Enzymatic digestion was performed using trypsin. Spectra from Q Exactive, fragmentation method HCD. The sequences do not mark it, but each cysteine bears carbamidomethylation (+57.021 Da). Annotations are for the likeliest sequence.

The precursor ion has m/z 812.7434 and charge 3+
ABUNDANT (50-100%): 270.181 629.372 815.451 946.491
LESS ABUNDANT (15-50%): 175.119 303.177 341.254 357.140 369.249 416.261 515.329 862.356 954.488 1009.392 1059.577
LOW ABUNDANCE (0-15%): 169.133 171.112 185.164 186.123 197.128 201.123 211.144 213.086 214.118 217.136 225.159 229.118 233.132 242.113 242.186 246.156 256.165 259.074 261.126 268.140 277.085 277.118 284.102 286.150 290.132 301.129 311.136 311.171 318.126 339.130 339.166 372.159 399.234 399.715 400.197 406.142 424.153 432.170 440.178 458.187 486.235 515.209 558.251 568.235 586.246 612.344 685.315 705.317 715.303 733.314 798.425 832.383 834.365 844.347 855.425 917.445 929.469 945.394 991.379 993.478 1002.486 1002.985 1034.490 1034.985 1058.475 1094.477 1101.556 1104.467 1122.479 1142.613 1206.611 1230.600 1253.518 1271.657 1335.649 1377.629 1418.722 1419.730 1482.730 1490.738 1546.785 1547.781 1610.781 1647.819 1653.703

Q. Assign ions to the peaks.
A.
| m/z | ion |
|---|---|
| 175.119 | y1 |
| 246.156 | y2 |
| 303.177 | y3 |
| 416.261 | y4 |
| 515.329 | y5 |
| 629.372 | y6 |
| 815.451 | y7 |
| 946.491 | y8 |
| 1059.577 | y9 |
| 1206.611 | y10 |
| 1335.649 | y11 |
| 1482.730 | y12 |
| 1610.781 | y14 |
| 1034.490 | y19^2+ |
| 270.181 | b3 |
| 369.249 | b4 |
| 954.488 | b11 |
| 1101.556 | b12 |
| 1230.600 | b13 |
| 1377.629 | b14 |
| 286.150 | y3-17 |
| 399.234 | y4-17 |
| 612.344 | y6-17 |
| 798.425 | y7-17 |
| 399.715 | y7-17^2+ |
| 929.469 | y8-17 |
| 1142.613 | y10-64 |
| 1271.657 | y11-64 |
| 1418.722 | y12-64 |
| 1546.785 | y14-64 |
| 1647.819 | y15-64 |
| 1002.486 | y19-64^2+ |
| 242.186 | a3 |
| 341.254 | a4 |
| 169.133 | int. VP-28 |
| 171.112 | int. GI |
| 186.123 | int. NV-28 |
| 197.128 | int. VP |
| 214.118 | int. NV |
| 233.132 | int. M[Oxidation]L-28 |
| 242.113 | int. PGS |
| 259.074 | int. EM[Oxidation]-18 |
| 261.126 | int. M[Oxidation]L |
| 277.085 | int. EM[Oxidation] |
| 277.118 | int. FE |
| 290.132 | int. MW-28 |
| 301.129 | int. WN |
| 318.126 | int. MW |
| 357.140 | int. PGSD |
| 400.197 | int. WNV |
| 406.142 | int. FEM[Oxidation]-18 |
| 424.153 | int. FEM[Oxidation] |
| 432.170 | int. MWN |
| 458.187 | int. PGSDT |
| 515.209 | int. PGSDTG |
| 1002.985 | y19-64^2+ isotope |
| 1034.985 | y19^2+ isotope |
| 1419.730 | y12-64 isotope |
| 1547.781 | y14-64 isotope |

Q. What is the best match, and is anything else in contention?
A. VGIVPGSDTGAFEM[Oxidation]LMWNVLGAR (confidence 0.99)

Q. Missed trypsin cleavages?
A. No, none.

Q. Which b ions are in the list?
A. b3, b4, b11, b12, b13 and b14.

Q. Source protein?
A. phosphoserine transaminase (Cthe_0295, A3DC54, Acetivibrio thermocellus), residues 65 to 87.